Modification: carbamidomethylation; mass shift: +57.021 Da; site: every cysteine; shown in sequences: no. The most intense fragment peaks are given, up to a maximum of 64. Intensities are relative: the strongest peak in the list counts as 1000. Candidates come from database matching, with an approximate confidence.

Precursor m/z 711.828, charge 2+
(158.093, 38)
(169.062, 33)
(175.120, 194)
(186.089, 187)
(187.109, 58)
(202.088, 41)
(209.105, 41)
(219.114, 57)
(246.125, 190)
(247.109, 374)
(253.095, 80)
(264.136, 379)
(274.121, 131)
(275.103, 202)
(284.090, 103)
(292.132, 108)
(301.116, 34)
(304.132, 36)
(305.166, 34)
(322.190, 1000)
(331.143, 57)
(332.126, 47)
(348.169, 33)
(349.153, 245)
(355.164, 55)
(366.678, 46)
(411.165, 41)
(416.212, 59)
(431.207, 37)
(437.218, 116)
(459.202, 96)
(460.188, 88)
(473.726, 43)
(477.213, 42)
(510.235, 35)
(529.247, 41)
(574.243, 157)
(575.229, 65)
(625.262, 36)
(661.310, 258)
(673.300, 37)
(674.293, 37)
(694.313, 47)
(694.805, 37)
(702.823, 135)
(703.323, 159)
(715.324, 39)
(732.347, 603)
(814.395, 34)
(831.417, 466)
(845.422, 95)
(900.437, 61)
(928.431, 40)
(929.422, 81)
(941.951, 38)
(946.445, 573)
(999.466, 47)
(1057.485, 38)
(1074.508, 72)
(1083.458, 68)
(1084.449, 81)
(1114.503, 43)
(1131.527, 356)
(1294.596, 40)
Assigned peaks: y2 at 322.190 | y6 at 732.347 | y8 at 946.445 | y7 at 831.417 | a2 at 264.136 | y10 at 1131.527 | y5 at 661.310 | b3 at 349.153 | b2-NH3 at 275.103 | y1 at 175.120 | int GQ at 186.089 | parent-H2O++ isotope at 703.323 | parent-H2O++ at 702.823 | b2-H2O at 274.121 | y3 at 437.218 | b2 at 292.132 | b4-H2O at 459.202 | b4-NH3 at 460.188 | b10-NH3 at 1084.449 | y8-NH3 at 929.422 | int HD at 253.095 | y9 at 1074.508 | b10-H2O at 1083.458 | y7++ at 416.212 | b3-H2O at 331.143 | b3-NH3 at 332.126 | y6++ at 366.678 | y8++ at 473.726 | y10-NH3 at 1114.503 | b4 at 477.213 | int ASHD at 411.165 | y9-NH3++ at 529.247 | y8-H2O at 928.431 | y11 at 1294.596 | y6-NH3 at 715.324 | y9-NH3 at 1057.485 | y1-NH3 at 158.093 | b6-H2O at 673.300 | y2-NH3 at 305.166 | y7-NH3 at 814.395 | int GQN[Deamidated] at 301.116
Peptide matches:
* QYGQN[Deamidated]VASHDFR - very high
Calculated monoisotopic mass: 1421.6324 Da; Explained intensity: 79%; Bonds covered: 10 of 11; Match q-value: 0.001; Source protein: Egg-specific protein (693022, Q17219); Position in protein: 453-464; Residues whose order the peaks leave open: S8-H9

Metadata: Origin (species): Bombyx mori. Recorded for this sample: material: whole animal; time: egg, freshly laid (white); stage: egg. Proteolysis was carried out with trypsin. Spectra from Orbitrap Exploris 480, fragmentation method HCD.